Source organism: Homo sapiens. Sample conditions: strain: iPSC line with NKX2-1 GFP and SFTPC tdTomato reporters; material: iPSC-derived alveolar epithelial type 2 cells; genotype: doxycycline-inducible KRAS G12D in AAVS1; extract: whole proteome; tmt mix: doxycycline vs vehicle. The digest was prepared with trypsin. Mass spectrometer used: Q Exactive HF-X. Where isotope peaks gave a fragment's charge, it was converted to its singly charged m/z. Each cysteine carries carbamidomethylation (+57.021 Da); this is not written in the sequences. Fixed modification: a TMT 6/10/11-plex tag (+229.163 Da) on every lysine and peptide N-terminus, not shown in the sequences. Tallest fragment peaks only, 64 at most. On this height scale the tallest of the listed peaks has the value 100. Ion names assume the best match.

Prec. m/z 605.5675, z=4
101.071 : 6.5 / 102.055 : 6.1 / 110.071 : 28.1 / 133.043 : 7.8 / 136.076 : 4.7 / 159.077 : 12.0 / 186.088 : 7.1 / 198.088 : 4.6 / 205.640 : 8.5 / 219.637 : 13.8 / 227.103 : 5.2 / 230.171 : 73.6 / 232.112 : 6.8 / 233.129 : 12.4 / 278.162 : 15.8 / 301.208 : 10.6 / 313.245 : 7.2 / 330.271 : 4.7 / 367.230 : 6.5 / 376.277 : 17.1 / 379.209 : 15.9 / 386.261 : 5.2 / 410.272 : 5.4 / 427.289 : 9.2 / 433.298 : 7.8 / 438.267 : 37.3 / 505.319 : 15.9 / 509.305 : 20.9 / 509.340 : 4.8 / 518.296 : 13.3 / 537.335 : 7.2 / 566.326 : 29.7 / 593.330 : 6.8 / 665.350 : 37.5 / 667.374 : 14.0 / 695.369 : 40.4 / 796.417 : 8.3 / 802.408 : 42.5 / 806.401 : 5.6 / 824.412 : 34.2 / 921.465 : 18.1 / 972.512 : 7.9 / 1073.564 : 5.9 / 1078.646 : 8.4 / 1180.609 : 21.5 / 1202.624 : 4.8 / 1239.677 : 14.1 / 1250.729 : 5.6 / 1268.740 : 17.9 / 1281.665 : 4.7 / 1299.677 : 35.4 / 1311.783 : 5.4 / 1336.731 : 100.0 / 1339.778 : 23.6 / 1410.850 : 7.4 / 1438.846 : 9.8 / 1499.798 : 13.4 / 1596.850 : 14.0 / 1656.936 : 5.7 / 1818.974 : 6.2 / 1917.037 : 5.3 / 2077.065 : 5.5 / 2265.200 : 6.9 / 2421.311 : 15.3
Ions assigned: 376.277 = y1 | 433.298 = y2 | 593.330 = y3 | 1078.646 = y5 | 301.208 = b1 | 438.267 = b2 | 219.637 = b2^2 | 509.305 = b3 | 566.326 = b4 | 695.369 = b5 | 824.412 = b6 | 921.465 = b7 | 806.401 = b6-H2O | 410.272 = a2 | 667.374 = a5 | 796.417 = a6 | 101.071 = imm. Q | 102.055 = imm. E | 110.071 = imm. H | 133.043 = imm. C(cam) | 136.076 = imm. Y | 230.171 = whole tag
Likeliest peptide: AHAGEEPYPCKQCGK
Reliability: near certain
PTMs: only the fixed ones | Intensity explained: 41% | Protein match: Zinc finger protein 124 (ZNF124, Q15973) | Order not fixed by the main ion series: Y8-C10, K11-Q12